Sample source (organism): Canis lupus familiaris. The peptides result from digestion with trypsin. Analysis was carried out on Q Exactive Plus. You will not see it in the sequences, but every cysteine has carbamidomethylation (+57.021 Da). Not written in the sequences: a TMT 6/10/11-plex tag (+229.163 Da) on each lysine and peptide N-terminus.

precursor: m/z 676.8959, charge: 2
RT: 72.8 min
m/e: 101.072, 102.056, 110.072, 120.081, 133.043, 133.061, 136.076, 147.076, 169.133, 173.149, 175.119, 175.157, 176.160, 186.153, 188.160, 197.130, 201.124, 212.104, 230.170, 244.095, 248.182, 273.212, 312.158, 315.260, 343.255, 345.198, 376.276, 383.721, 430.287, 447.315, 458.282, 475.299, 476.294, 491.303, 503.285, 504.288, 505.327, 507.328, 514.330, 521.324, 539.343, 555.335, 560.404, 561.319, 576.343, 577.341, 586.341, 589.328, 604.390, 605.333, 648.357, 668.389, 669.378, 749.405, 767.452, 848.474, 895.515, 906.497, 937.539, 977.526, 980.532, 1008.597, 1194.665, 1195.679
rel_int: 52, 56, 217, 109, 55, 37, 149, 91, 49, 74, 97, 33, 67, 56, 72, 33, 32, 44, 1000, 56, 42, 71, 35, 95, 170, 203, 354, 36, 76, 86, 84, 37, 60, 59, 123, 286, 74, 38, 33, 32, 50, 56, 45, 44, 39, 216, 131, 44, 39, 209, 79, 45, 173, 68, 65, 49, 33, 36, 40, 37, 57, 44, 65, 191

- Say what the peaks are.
  y1+ +K at 376.276; y3+ +VE at 604.390; y4+ +Y at 767.452; y5+ +Q at 895.515; y6+ +L at 1008.597; b1+ +D at 345.198; b2+ +L at 458.282; b3+ +Q at 586.341; b4+ +Y at 749.405; b5+ +V at 848.474; b6+ +E at 977.526; a2+ at 430.287; precursor-NH3++ at 668.389; immonium Q at 101.072; immonium E at 102.056; immonium Y at 136.076; whole tag at 230.170

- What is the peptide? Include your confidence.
  DLQYVEK
Estimated confidence: confident, 99%
Alternatives: n/a

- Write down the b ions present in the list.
  b1, b2, b3, b4, b5 and b6.

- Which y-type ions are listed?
  y1, y3, y4, y5 and y6.